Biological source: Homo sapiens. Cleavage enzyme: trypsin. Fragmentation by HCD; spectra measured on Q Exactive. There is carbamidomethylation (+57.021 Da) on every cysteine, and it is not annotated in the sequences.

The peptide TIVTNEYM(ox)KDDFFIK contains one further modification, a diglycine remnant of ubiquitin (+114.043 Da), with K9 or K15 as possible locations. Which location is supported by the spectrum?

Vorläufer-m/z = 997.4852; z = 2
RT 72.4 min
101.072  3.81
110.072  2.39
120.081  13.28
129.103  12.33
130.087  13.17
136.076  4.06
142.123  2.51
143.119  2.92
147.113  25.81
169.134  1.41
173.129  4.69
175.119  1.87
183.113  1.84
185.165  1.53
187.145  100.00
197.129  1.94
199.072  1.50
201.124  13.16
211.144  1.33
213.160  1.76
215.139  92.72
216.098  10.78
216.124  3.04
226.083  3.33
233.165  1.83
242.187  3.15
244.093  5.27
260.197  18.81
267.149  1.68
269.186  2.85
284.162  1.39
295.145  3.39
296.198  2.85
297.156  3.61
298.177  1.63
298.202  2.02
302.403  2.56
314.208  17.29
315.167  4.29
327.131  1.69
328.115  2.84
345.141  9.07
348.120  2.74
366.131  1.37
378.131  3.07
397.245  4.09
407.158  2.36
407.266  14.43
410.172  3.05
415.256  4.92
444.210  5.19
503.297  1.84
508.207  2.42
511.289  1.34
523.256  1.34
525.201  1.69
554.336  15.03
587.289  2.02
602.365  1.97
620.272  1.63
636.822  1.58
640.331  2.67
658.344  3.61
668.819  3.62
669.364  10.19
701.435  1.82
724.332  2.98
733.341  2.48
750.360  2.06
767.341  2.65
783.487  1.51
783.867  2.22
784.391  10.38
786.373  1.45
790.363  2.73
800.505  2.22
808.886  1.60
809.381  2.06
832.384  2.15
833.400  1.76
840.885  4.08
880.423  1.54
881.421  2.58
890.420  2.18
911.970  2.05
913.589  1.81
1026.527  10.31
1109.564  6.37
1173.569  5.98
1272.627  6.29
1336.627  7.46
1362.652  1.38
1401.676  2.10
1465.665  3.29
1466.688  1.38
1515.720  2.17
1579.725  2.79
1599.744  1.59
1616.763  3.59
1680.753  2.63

Result: site K9, TIVTNEYM(ox)K(gg)DDFFIK. A fit to y1 at 147.113, y2 at 260.197 and y4 at 554.336 is obtained with K9 and not with K15.

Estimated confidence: secure
What each peak is: {"a2": 187.145, "b2": 215.139, "y1": 147.113, "y2": 260.197, "b3": 314.208, "y4": 554.336, "y3": 407.266, "imm. F": 120.081, "y1-NH3": 130.087, "int VT": 201.124, "y1-H2O": 129.103, "int TN": 216.098, "y6": 784.391, "y7": 1026.527, "y5": 669.364, "int TNE": 345.141, "y9": 1336.627, "y8-CH4SO": 1109.564, "y9-CH4SO": 1272.627, "y8": 1173.569, "int NE": 244.093, "int VTNE": 444.210, "b4": 415.256, "int VT-CO": 173.129, "int VTN": 315.167, "b4-H2O": 397.245, "y12^2+": 840.885, "imm. Y": 136.076, "y9^2+": 668.819, "int VTN-H2O": 297.156, "b6": 658.344, "y12-CH4SO": 1616.763, "int FF": 295.145, "int NE-H2O": 226.083, "y10": 1465.665, "y2-H2O": 242.187, "int DDF": 378.131, "int DFF": 410.172, "y10-H2O^2+": 724.332, "b3-H2O": 296.198, "y11": 1579.725, "y11^2+": 790.363, "b6-H2O": 640.331, "y12": 1680.753, "y13-H2O^2+": 881.421, "y10^2+": 733.341, "int TNEY": 508.207, "int NEY": 407.158, "y13^2+": 890.420, "y11-CH4SO": 1515.720, "y10-CH4SO": 1401.676, "y12-CH4SO^2+ 13C": 809.381, "y8^2+": 587.289, "b2-H2O": 197.129, "int VT-H2O": 183.113, "int IV": 213.160, "int TNE-H2O": 327.131, "int DDFF": 525.201, "int FF-CO": 267.149, "int K(gg)DDF": 620.272, "y12-CH4SO^2+": 808.886, "y9-CH4SO^2+": 636.822, "int IV-CO": 185.165, "b5-H2O": 511.289, "int DFFI": 523.256}